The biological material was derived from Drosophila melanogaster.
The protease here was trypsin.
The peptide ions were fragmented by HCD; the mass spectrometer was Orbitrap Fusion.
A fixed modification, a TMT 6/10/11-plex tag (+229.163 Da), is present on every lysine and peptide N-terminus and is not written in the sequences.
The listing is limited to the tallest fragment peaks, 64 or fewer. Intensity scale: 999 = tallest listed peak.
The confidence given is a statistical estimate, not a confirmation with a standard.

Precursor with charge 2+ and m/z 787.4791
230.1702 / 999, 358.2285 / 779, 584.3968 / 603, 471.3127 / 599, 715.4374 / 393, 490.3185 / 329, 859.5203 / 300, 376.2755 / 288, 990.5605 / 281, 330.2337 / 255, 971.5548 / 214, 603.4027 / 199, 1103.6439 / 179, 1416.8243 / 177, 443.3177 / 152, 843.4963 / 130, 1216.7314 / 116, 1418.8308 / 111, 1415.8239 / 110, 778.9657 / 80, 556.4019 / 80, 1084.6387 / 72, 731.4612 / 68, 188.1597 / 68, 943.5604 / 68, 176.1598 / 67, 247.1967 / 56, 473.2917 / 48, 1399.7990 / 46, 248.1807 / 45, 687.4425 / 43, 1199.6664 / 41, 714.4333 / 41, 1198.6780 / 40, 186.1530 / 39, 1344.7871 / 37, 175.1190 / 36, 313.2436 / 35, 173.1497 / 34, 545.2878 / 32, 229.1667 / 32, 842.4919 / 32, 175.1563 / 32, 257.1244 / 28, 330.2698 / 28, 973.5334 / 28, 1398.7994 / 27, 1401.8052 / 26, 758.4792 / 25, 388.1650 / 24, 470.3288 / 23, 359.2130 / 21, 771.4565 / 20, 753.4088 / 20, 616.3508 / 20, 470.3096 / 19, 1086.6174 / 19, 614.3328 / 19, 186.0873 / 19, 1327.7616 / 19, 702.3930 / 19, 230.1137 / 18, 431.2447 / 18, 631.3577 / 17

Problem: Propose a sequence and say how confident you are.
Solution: {"QLLMAGQINK": 0.99}

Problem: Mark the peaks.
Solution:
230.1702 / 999 cleaved tag, 358.2285 / 779 b1, 584.3968 / 603 b3, 471.3127 / 599 b2, 715.4374 / 393 b4, 490.3185 / 329 y2, 859.5203 / 300 y6, 376.2755 / 288 y1, 990.5605 / 281 y7, 330.2337 / 255 a1, 971.5548 / 214 b7, 603.4027 / 199 y3, 1103.6439 / 179 y8, 1416.8243 / 177 unknown, 443.3177 / 152 a2, 843.4963 / 130 b6, 1216.7314 / 116 y9, 1418.8308 / 111 unknown, 1415.8239 / 110 unknown, 778.9657 / 80 prec-NH3^2+, 556.4019 / 80 a3, 1084.6387 / 72 b8, 731.4612 / 68 y4, 188.1597 / 68 unknown, 943.5604 / 68 a7, 176.1598 / 67 unknown, 247.1967 / 56 unknown, 473.2917 / 48 y2-NH3, 1399.7990 / 46 unknown, 248.1807 / 45 unknown, 687.4425 / 43 a4, 1199.6664 / 41 unknown, 714.4333 / 41 y4-NH3, 1198.6780 / 40 b9, 186.1530 / 39 unknown, 1344.7871 / 37 unknown, 175.1190 / 36 unknown, 313.2436 / 35 unknown, 173.1497 / 34 unknown, 545.2878 / 32 unknown, 229.1667 / 32 unknown, 842.4919 / 32 y6-NH3, 175.1563 / 32 unknown, 257.1244 / 28 int. AGQ, 330.2698 / 28 unknown, 973.5334 / 28 y7-NH3, 1398.7994 / 27 unknown, 1401.8052 / 26 unknown, 758.4792 / 25 unknown, 388.1650 / 24 int. MAGQ, 470.3288 / 23 unknown, 359.2130 / 21 unknown, 771.4565 / 20 y5-NH3, 753.4088 / 20 unknown, 616.3508 / 20 unknown, 470.3096 / 19 unknown, 1086.6174 / 19 y8-NH3, 614.3328 / 19 unknown, 186.0873 / 19 int. GQ, 1327.7616 / 19 unknown, 702.3930 / 19 unknown, 230.1137 / 18 unknown, 431.2447 / 18 unknown, 631.3577 / 17 unknown

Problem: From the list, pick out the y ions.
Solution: y1, y2, y3, y4, y6, y7, y8 and y9.

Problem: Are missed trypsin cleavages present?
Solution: None present.

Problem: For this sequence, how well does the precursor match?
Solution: A theoretical m/z of 787.4786 puts the error at +0.6 ppm.